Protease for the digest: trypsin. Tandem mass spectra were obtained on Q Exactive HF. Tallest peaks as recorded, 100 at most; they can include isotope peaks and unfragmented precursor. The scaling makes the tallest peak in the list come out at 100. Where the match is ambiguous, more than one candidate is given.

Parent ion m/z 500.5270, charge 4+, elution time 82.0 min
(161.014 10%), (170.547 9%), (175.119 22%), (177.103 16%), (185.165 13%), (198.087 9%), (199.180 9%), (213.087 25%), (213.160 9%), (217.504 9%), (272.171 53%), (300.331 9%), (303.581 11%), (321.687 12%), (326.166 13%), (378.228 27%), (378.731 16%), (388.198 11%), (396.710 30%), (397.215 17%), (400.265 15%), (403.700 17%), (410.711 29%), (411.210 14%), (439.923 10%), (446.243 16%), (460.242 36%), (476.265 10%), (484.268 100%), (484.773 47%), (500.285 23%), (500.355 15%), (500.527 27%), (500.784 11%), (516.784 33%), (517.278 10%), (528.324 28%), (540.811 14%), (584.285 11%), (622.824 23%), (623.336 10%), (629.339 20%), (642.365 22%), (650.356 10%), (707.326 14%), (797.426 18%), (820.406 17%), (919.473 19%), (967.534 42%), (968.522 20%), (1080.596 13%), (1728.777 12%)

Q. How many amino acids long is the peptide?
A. Peptide length = 17 residues.

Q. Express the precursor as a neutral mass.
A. M = (m/z − 1.00728) × 4 = 1998.079 Da.

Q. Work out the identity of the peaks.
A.
  175.119 y1
  272.171 y2
  400.265 y3
  528.324 y4
  642.365 y5
  321.687 y5^2+
  378.228 y6^2+
  967.534 y8
  484.268 y8^2+
  540.811 y9^2+
  629.339 y16^3+
  584.285 b5
  820.406 b7
  410.711 b7^2+
  919.473 b8
  460.242 b8^2+
  516.784 b9^2+
  622.824 b11^2+
  650.356 y11-NH3^2+
  500.527 precursor^4+
  185.165 int. VL-CO
  213.087 int. PD
  213.160 int. VL
  378.731 y6^2+ iso1
  411.210 b7^2+ iso1
  484.773 y8^2+ iso1

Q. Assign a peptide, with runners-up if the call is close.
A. LGFHEVHVLPDINQKPR (confidence 0.99)